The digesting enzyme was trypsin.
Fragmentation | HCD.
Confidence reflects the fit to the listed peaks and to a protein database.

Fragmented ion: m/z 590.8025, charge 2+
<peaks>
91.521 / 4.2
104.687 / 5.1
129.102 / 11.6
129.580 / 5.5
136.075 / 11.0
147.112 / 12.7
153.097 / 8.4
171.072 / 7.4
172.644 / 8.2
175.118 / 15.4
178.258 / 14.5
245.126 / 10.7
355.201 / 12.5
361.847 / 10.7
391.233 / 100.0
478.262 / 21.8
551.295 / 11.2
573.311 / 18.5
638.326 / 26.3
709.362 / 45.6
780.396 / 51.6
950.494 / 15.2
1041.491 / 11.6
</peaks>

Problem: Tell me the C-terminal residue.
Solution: The residue is arginine (R).

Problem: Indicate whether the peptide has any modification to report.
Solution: None.

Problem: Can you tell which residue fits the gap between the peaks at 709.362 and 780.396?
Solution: A difference of 71.034 is observed; it matches alanine (A), residue mass 71.037.

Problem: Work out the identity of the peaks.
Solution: 175.118 is y_1 | 551.295 is y_4 | 638.326 is y_5 | 709.362 is y_6 | 780.396 is y_7 | 950.494 is y_9 | 136.075 is imm(Y)

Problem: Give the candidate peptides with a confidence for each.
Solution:
* ETGLAASYNVR [99%]

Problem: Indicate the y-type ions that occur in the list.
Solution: y1, y4, y5, y6, y7 and y9.

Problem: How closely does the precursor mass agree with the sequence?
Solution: Expected m/z 590.8015; deviation +1.7 ppm.